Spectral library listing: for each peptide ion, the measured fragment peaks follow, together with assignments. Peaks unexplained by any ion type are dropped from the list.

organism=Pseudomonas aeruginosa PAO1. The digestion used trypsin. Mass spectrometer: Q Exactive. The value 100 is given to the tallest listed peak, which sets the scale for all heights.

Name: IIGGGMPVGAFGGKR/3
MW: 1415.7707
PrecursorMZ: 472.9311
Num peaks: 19
104.053 13 imm. M
120.081 5 imm. F
169.134 17 int(PV-CO)
172.071 15 int(GGG)
175.119 15 y1
197.128 12 int(PV)
199.180 73 a2
227.175 9 b2
303.112 9 int(GGGM)
417.257 10 y4
444.756 57 y9++
510.277 4 y10++
564.325 13 y5
567.298 3 y12++
595.808 16 y13++
635.359 5 y6
692.383 51 y7
791.452 16 y8
888.504 100 y9
Est. probability: 0.99

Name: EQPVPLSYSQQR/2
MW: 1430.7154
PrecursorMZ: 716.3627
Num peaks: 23
102.055 4 a1
169.133 37 int(PV-CO)
173.128 3 int(LS-CO)
175.119 4 y1
183.149 5 int(PL-CO)
197.128 11 int(PV)
201.124 2 int(LS)
211.144 3 int(PL)
240.097 14 b2-H2O
241.081 5 b2-NH3
258.108 23 b2
337.150 9 b3-H2O
355.159 5 b3
436.218 4 b4-H2O
489.753 27 y8++
518.268 5 y4
681.333 4 y5
768.363 13 y6
881.449 4 y7
961.466 3 y8-NH3
978.498 100 y8
1077.565 3 y9
1174.622 41 y10
Est. probability: 0.99